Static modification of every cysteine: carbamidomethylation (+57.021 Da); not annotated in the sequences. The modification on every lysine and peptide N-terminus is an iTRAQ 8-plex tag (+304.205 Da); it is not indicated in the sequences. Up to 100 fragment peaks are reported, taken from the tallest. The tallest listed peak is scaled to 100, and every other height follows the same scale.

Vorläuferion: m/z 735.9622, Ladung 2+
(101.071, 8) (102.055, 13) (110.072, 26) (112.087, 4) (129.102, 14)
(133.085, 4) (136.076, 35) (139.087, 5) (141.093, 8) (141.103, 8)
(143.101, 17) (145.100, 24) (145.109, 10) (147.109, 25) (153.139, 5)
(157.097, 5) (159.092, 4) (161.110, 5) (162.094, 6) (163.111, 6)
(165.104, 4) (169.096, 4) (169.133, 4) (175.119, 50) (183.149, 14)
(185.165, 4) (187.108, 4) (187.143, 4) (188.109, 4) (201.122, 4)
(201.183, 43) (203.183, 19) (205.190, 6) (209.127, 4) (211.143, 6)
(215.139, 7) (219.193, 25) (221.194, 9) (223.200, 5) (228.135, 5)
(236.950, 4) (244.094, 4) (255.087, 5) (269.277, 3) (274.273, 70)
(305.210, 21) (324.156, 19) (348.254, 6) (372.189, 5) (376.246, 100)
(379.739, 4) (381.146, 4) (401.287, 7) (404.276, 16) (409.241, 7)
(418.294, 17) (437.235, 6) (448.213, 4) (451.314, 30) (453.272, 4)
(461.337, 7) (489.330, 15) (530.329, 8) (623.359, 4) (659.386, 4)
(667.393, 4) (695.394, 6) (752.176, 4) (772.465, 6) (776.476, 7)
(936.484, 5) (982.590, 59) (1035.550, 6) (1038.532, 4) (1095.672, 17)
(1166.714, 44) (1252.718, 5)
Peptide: ALPILEELLR
Reliability: 95%
Other contenders: none
Modifications: only the fixed ones; Chemical formula: C61[13C]7H119N16[15N]O18; Intensity explained: 32%; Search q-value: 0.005; Organism: Homo sapiens; Residues whose order the peaks leave open: P3-I4, L5-E6
Annotated peaks: 175.119 y1 | 401.287 y3 | 530.329 y4 | 772.465 y6 | 982.590 y8 | 1095.672 y9 | 376.246 b1 | 489.330 b2 | 348.254 a1 | 461.337 a2 | 453.272 PILE internal | 695.394 PILEEL internal | 102.055 immonium E | 112.087 immonium R-NH3 | 305.210 tag ion

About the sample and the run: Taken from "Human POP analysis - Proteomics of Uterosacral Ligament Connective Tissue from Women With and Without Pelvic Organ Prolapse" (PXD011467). organism=Homo sapiens. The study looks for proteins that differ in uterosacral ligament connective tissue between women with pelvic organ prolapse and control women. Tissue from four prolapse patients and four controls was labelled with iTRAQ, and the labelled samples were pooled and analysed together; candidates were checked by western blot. Experimental condition: material: uterosacral ligament connective tissue. Digestion was done with trypsin. Spectra were acquired on Q Exactive.